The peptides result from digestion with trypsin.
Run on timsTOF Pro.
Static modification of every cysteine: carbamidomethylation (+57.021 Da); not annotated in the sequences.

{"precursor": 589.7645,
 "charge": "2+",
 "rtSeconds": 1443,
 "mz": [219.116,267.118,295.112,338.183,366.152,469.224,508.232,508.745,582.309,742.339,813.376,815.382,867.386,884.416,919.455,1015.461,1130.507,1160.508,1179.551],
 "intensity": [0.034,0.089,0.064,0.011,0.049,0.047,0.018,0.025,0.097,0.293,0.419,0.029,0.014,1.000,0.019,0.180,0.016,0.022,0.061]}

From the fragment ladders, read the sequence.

The precursor at m/z 589.7645 with charge 2+ has a neutral mass of 1177.514 Da.

y ions read from the C-terminal end; the starting point is water plus a proton (19.018):
y2 338.183: +319.165 = possibly R + Y
y3 469.224: +131.041 = M
y4 582.309: +113.085 = L/I
y5 742.339: +160.030 = C(+57.02)
y6 813.376: +71.037 = A
y7 884.416: +71.040 = A
y8 1015.461: +131.045 = M
From the last y ion up to MH+: 163.06 = Y

We read the b series from the N-terminus, starting from a proton (1.007):
b2 295.112: +294.105 = possibly F + M(+15.99), or M + Y
b3 366.152: +71.040 = A

So far the sequence reads YMAACLM{319.165}, with masses in place of the unread parts. L = Leu or Ile.

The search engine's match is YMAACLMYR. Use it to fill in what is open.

319.165 Da is YR, whose residues add up to 319.164.
Whole peptide: calculated 1177.508 Da, measured 1177.514.

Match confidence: 99%
Ion assignments: y2 (338.183), y3 (469.224), y4 (582.309), y5 (742.339), y6 (813.376), y7 (884.416), y8 (1015.461), y8^2 (508.232), b2 (295.112), b3 (366.152), y7-NH3 (867.386), a2 (267.118)